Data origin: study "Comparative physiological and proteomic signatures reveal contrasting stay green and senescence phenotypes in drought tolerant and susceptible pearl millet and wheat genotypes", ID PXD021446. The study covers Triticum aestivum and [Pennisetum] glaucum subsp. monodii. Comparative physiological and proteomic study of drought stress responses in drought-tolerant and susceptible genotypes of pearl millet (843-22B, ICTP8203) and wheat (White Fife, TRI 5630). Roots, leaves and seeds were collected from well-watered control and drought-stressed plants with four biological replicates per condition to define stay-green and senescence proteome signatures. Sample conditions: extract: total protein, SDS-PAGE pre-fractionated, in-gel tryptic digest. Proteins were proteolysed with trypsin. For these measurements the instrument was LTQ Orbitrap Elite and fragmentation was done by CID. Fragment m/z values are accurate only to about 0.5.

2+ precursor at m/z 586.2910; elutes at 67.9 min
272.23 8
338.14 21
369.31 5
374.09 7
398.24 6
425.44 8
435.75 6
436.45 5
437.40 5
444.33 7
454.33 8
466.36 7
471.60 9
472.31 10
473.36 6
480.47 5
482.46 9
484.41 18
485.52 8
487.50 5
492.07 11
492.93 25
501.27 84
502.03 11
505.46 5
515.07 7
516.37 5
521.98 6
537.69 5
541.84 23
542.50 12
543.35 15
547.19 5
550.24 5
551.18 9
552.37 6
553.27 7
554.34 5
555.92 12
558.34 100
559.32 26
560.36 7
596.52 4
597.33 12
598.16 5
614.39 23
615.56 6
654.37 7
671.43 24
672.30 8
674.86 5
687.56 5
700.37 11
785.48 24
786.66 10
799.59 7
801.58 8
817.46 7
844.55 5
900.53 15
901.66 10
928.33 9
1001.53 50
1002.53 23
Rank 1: AVTDNLGYYR
Conf.: high
PTMs: none
Chemical formula: C52H78N14O17
Calculated monoisotopic mass: 1170.5669 Da
Intensity explained: 57%
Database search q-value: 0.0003
Residues the ladder does not order: A1-V2, N5-L6, G7-Y8, Y9-R10
Peak assignments: [(272.23, "b3"), (338.14, "y2"), (369.31, "b4-H2O"), (501.27, "y3 or b5"), (541.84, "y9-H2O++"), (558.34, "y4"), (559.32, "y4 isotope"), (597.33, "b6-NH3"), (598.16, "b6-NH3 isotope"), (614.39, "b6"), (615.56, "b6 isotope"), (671.43, "y5 or b7"), (785.48, "y6"), (786.66, "y6 isotope"), (817.46, "b8-NH3"), (900.53, "y7"), (901.66, "y7 isotope"), (1001.53, "y8"), (1002.53, "y8 isotope")]